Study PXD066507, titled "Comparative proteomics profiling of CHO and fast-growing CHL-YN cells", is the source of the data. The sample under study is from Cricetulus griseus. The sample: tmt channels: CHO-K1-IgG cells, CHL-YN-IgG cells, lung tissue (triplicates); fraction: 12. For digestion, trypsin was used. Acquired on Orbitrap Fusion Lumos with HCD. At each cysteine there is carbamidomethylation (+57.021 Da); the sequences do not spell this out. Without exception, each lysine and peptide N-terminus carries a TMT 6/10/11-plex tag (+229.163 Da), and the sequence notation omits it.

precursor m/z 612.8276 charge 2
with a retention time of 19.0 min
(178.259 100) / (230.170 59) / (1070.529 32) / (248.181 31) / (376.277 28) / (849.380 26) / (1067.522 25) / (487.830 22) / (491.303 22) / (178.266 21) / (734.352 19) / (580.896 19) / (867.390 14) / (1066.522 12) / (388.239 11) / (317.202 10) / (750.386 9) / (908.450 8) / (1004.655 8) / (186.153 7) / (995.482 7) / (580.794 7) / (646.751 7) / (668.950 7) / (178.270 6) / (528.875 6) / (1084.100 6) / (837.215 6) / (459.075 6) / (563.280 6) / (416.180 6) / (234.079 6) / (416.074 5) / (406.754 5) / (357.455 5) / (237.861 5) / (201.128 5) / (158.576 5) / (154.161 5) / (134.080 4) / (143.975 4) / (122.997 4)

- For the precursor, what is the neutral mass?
  Result 1223.641 Da; calc: (m/z − 1.00728) × 2.

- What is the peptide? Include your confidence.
  1) SASGSDDK (very strong, 99%)

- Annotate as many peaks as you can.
  230.170,cleaved tag
317.202,b1
376.277,y1
388.239,b2
491.303,y2
734.352,b6
750.386,y5
849.380,b7
908.450,y7

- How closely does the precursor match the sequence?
  The calculated m/z is 612.8272, so the error is +0.6 ppm.

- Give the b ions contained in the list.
  b1, b2, b6 and b7.

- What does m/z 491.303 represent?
  m/z 491.303 is due to y2, that is, the last 2 residues (DK), charge 1+.

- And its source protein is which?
  Mediator of RNA polymerase II transcription subunit 13 (Med13, A0A8C2LWS1), residues 800 to 807 (not unique: other genes encoding it, 1).